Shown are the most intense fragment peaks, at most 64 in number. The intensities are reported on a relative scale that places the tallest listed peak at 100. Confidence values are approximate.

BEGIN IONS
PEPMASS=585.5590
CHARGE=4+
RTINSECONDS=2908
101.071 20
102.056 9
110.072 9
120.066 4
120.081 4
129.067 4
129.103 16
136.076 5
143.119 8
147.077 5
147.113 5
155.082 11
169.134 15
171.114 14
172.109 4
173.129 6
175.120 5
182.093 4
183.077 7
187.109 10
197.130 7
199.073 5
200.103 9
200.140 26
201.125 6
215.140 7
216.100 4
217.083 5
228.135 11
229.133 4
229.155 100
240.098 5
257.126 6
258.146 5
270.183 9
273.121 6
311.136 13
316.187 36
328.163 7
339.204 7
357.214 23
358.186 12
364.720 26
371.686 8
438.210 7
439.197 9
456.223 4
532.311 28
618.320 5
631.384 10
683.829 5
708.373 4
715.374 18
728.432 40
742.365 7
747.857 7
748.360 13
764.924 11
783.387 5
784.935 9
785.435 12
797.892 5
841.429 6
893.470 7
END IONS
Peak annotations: y1 +K 147.113 | y5 532.311 | y6 +V 631.384 | y7 +P 728.432 | y7²⁺ 364.720 | y14²⁺ 784.935 | b2 +QA 200.103 | b3 +Q 328.163 | b4 +Q 456.223 | y1-H2O 129.103 | y5-NH3²⁺ 258.146 | b2-H2O 182.093 | b2-NH3 183.077 | b3-NH3 311.136 | b4-H2O 438.210 | b4-NH3 439.197 | b12-H2O²⁺ 683.829 | b13-H2O²⁺ 747.857 | b13-NH3²⁺ 748.360 | b14-NH3²⁺ 797.892 | a1 101.071 | a2 172.109 | int. SGQ 273.121 | int. PLHHEQ 742.365 | imm(E) 102.056 | imm(H) 110.072 | y14²⁺ 13C 785.435
Top hit: QAQQVSEPLHHEQVPVSGQLK [very likely, 90%]
Elemental formula: C101H163N31O33
Calculated monoisotopic mass: 2338.2030 Da
Intensity explained: 41%
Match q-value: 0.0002
Taxon: Marchantia polymorpha
Neutral mass: 2338.207 Da
Order not fixed by the main ion series: Q1-A2, V5-E7, P8-V14, S17-L20

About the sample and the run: Sample origin: Marchantia polymorpha. Digest: trypsin. Data were collected with HCD fragmentation on Q Exactive.